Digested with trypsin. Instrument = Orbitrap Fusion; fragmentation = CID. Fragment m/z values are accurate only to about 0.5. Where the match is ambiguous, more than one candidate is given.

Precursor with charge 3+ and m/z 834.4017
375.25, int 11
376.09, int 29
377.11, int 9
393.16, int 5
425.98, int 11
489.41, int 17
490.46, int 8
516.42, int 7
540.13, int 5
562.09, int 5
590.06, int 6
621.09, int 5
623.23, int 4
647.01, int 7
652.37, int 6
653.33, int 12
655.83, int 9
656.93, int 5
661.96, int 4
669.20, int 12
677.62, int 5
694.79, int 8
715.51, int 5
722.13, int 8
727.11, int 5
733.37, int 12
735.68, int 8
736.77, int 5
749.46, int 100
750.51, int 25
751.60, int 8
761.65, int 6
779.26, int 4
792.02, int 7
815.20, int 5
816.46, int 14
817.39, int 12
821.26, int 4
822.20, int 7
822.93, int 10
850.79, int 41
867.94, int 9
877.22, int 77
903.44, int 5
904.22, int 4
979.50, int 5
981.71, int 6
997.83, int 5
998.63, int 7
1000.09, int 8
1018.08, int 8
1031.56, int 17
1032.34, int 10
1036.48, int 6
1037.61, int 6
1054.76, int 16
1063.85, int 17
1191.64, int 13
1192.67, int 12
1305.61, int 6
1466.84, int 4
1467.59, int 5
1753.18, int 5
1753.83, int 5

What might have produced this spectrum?
(tmt)-YFEFSGAC(cam)GGC(cam)GETPYLK(tmt) (very high)

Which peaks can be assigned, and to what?
749.46 y(4), 877.22 b(14) 2+, 850.79 y(5), 376.09 y(1), 750.51 y(4) M+1, 1031.56 b(7), 489.41 y(2), 1063.85 b(17) 2+, 1054.76 b(17)-H2O 2+ or y(17) 2+, 816.46 b(4), 1191.64 b(8), 1192.67 b(8) M+1, 733.37 b(11) 2+, 653.33 b(10) 2+, 669.20 b(3), 425.98 y(5) 2+, 375.25 y(4) 2+, 655.83 y(10) 2+, 377.11 y(1) M+1, 867.94 b(14)-H2O 2+, 735.68 y(11) 2+, 647.01 y(10)-H2O 2+, 1036.48 y(7), 652.37 y(3), 981.71 y(16) 2+, 1305.61 b(10), 903.44 b(5), 393.16 b(1), 979.50 y(6)

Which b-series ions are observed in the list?
b1, b3, b4, b5, b7, b8, b10, b11, b14 and b17.

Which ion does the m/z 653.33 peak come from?
That's b(10) 2+ at m/z 653.33, in other words the first 10 residues (YFEFSGACGG), charge 2+.